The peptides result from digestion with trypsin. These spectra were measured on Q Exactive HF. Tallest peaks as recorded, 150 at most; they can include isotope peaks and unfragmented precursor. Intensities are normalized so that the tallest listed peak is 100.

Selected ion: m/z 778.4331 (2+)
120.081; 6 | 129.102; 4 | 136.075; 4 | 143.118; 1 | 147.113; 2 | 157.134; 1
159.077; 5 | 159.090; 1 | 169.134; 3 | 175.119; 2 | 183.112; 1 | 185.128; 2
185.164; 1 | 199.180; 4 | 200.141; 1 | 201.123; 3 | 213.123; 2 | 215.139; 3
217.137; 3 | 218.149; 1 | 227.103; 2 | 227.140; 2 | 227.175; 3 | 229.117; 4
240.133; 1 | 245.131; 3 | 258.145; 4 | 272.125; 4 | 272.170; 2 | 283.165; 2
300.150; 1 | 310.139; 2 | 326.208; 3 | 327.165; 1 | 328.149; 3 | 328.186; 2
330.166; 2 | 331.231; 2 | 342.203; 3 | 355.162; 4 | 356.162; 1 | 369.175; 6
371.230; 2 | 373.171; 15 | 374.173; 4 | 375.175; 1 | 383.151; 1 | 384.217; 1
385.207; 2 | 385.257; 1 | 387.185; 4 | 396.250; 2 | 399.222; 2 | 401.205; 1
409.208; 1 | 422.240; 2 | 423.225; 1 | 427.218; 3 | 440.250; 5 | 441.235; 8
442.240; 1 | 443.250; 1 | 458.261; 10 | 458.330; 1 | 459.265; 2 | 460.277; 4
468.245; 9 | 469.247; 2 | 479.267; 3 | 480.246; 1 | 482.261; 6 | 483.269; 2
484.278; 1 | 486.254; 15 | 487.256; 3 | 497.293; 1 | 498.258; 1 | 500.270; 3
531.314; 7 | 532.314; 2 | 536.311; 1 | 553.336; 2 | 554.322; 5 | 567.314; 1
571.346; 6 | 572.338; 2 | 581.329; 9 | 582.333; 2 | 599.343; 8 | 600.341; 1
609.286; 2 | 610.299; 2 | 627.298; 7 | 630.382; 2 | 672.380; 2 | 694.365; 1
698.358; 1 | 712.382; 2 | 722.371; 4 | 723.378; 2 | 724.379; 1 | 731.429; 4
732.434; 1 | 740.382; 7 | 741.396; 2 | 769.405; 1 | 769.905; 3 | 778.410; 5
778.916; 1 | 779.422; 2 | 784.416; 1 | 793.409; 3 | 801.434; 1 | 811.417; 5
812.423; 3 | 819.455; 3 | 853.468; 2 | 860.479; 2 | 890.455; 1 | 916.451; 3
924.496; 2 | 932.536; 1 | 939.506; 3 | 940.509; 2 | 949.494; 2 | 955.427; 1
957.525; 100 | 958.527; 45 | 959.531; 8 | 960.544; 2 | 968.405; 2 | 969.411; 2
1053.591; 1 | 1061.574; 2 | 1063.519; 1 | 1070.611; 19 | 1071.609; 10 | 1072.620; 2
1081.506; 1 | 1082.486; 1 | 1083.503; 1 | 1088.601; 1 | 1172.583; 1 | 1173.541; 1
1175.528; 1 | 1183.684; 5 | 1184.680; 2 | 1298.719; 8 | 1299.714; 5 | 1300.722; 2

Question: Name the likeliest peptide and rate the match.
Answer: TGVDLLPETVAELAK (high)

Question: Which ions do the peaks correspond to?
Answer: 147.11: y1, 218.15: y2, 331.23: y3, 460.28: y4, 531.31: y5, 630.38: y6, 731.43: y7, 860.48: y8, 957.53: y9, 479.27: y9²⁺, 1070.61: y10, 1183.68: y11, 1298.72: y12, 159.08: b2, 258.15: b3, 373.17: b4, 486.25: b5, 599.34: b6, 129.10: y1-H2O, 200.14: y2-H2O, 201.12: y2-NH3, 443.25: y4-NH3, 939.51: y9-H2O, 1053.59: y10-NH3, 240.13: b3-H2O, 355.16: b4-H2O, 468.25: b5-H2O, 581.33: b6-H2O, 458.26: a5, 571.35: a6, 157.13: internal-LA-CO, 185.13: internal-LA, 199.18: internal-LL-CO, 227.10: internal-PE, 227.18: internal-LL, 229.12: internal-DL, 272.13: internal-GVD, 310.14: internal-PET-H2O, 328.15: internal-PET, 328.19: internal-VDL, 330.17: internal-ETV, 342.20: internal-DLL, 385.21: internal-GVDL, 401.21: internal-ETVA, 427.22: internal-PETV, 441.24: internal-LPET, 498.26: internal-PETVA, 627.30: internal-PETVAE, 356.16: b4-H2O isotope, 374.17: b4 isotope, 375.18: b4 2nd isotope, 442.24: internal-LPET isotope, 459.27: a5 isotope, 469.25: b5-H2O isotope, 487.26: b5 isotope, 532.31: y5 isotope, 582.33: b6-H2O isotope, 600.34: b6 isotope, 732.43: y7 isotope, 940.51: y9-H2O isotope, 958.53: y9 isotope, 959.53: y9 2nd isotope, 1071.61: y10 isotope, 1072.62: y10 2nd isotope, 1184.68: y11 isotope, 1299.71: y12 isotope, 1300.72: y12 2nd isotope

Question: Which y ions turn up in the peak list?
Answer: y1, y2, y3, y4, y5, y6, y7, y8, y9, y10, y11 and y12.

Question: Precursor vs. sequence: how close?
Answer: The expected m/z is 778.4325, making the error +0.7 ppm.

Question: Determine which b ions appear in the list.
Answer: b2, b3, b4, b5 and b6.